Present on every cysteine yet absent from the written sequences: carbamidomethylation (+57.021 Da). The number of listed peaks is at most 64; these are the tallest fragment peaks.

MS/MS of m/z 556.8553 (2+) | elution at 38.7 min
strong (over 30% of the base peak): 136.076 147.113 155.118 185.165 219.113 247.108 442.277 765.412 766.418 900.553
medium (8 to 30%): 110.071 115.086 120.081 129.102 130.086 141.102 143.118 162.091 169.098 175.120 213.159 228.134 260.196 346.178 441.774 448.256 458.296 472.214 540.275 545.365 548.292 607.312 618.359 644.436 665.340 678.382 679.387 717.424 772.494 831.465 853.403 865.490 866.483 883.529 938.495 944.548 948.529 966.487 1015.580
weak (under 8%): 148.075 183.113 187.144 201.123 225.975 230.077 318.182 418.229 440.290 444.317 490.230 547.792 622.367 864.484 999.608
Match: IVQQVTAILK - 0.99
Mods: none | Chemical formula: C51H93N13O14 | Error: -0.4 ppm | Matched intensity: 25% | Bond coverage: 8 of 9
Fragment matches: y1 = 147.113; y2 = 260.196; y4 = 444.317; y5 = 545.365; y6 = 644.436; y7 = 772.494; y8 = 900.553; y9 = 999.608; b2 = 213.159; y1-18 = 129.102; y1-17 = 130.086; y8-17 = 883.529; y8-18(2+) = 441.774; a2 = 185.165

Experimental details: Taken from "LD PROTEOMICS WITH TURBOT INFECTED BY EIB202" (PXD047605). Species sampled: Scophthalmus maximus. Experimental condition: material: liver lipid droplets; time: 48 hours post-injection; treatment: PBS injection (control). Digestion: trypsin. Instrument: Q Exactive HF, HCD.